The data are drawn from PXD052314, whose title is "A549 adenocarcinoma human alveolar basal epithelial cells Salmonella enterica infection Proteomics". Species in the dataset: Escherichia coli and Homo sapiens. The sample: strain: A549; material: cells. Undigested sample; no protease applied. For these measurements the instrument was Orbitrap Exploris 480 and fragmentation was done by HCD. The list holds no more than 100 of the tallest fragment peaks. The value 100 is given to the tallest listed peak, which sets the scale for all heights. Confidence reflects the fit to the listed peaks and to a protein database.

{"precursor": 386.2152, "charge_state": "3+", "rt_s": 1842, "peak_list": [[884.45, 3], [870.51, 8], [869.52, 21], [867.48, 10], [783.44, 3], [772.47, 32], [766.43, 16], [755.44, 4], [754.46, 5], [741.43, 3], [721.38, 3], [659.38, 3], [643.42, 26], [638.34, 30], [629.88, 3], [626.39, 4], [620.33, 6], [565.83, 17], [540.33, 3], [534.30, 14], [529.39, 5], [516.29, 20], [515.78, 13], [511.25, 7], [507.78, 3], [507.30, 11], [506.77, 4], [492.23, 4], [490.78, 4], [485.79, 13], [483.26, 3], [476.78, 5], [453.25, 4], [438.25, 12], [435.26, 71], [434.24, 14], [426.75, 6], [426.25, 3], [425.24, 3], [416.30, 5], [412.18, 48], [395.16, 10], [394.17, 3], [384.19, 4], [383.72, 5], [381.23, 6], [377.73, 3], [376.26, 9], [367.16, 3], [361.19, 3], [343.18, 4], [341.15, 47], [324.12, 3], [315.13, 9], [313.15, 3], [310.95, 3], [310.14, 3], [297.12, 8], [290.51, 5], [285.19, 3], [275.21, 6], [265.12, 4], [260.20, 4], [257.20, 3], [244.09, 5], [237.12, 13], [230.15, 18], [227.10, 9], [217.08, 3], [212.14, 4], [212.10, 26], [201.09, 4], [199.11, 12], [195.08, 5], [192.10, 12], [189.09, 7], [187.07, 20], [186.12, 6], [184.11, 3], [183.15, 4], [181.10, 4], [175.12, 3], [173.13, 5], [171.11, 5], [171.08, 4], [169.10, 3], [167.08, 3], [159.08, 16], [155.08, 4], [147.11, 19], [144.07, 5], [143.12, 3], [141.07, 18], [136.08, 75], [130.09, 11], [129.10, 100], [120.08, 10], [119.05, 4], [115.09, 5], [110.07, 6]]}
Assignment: ADTPENLRLK (prob. 0.99)
Modifications: none | Precursor error: -0.9 ppm | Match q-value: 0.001 | Taxon: Homo sapiens | Order not fixed by the main ion series: A1-D2, N6-L7
Identified fragments: 129.10: y1-H2O+, 130.09: y1-NH3+, 147.11: y1+, 159.08: a2+, 187.07: b2+, 260.20: y2+, 290.51: y7+++, 367.16: b4-H2O+, 377.73: y6-H2O++, 416.30: y3+, 426.25: y7-H2O++, 426.75: y7-NH3++, 435.26: y7++, 476.78: y8-H2O++, 485.79: y8++, 534.30: y9-H2O++, 626.39: y5-NH3+, 643.42: y5+, 754.46: y6-H2O+, 755.44: y6-NH3+, 772.47: y6+, 869.52: y7+
Apparently also in the isolation window: PNEAVYTKMMTKK, 4+, precursor 385.95. Ions: 212.10: b2+, 275.21: y2+, 341.15: b3+, 376.26: y3+, 412.18: b4+, 507.30: y4+, 511.25: b5+, 638.34: y5+, 766.43: y6+, 867.48: y7+